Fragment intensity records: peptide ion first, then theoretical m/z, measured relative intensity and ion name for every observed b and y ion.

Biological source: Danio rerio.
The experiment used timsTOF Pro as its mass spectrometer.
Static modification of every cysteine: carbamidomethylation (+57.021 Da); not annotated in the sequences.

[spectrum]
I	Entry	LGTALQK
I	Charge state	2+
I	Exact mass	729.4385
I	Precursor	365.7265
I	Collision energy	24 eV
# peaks
272.160,33 "b3"
275.171,43 "y2"
343.198,44 "b4"
388.255,83 "y3"
459.293,62 "y4"
560.340,41 "y5"
584.340,38 "b6"
617.362,100 "y6"

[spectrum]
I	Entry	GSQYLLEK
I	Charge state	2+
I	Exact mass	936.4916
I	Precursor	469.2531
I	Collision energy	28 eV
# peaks
273.119,18 "b3"
276.155,41 "y2"
389.239,100 "y3"
436.183,27 "b4"
502.324,56 "y4"
549.267,5 "b5"
662.351,13 "b6"
665.387,97 "y5"
793.445,37 "y6"

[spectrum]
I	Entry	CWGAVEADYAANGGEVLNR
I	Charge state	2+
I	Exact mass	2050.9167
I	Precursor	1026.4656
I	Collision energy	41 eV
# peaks
289.162,95 "y2"
347.117,73 "b2"
404.139,36 "b3"
475.176,44 "b4"
501.314,47 "y4"
574.244,34 "b5"
630.357,16 "y5"
687.378,64 "y6"
703.287,12 "b6"
744.400,55 "y7"
774.324,53 "b7"
858.443,56 "y8"
889.351,89 "b8"
929.480,48 "y9"
1000.517,100 "y10"
1052.414,62 "b9"